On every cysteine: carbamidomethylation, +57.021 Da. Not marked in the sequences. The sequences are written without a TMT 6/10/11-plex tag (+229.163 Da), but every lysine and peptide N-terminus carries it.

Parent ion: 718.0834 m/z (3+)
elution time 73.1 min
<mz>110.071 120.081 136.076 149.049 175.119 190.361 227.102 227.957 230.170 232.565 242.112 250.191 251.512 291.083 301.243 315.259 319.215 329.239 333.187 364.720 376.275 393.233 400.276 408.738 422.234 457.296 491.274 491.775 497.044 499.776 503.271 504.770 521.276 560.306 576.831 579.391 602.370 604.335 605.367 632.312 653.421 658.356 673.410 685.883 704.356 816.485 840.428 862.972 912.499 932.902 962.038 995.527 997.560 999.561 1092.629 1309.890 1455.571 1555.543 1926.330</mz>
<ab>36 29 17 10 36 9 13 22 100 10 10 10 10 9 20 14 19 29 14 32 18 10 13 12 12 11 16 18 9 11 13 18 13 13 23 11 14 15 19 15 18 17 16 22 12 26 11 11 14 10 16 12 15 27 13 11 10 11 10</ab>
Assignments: 230.17 whole tag, 175.12 y1, 329.24 b1, 576.83 y8^2+, 301.24 a1, 136.08 Y immonium, 673.41 b5, 333.19 y3, 912.50 y15^2+, 602.37 b4, 862.97 y14^2+
Rank 1: VVSSAIVDKYIGESAR, 0.90
PTMs: only the fixed ones; Elemental formula: C90[13C]8H164N22[15N]2O29; Monoisotopic mass: 2151.2305 Da; Share of listed intensity explained: 29%; Cleavages seen: 7 of 15; Neutral mass: 2151.228 Da; Order taken from the database: I6-D8, K9-E13, S14-A15

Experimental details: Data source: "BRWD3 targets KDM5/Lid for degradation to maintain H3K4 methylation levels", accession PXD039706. Species of origin: Drosophila melanogaster. Experimental condition: material: embryos; time: 18-24 h after egg laying; extract: anti-HA immunoprecipitation; mixed conditions: BRWD3-HA IP and Oregon-R control IP, 3 replicates each. Cleaved with trypsin. Mass spectrometer Orbitrap Fusion, fragmentation HCD.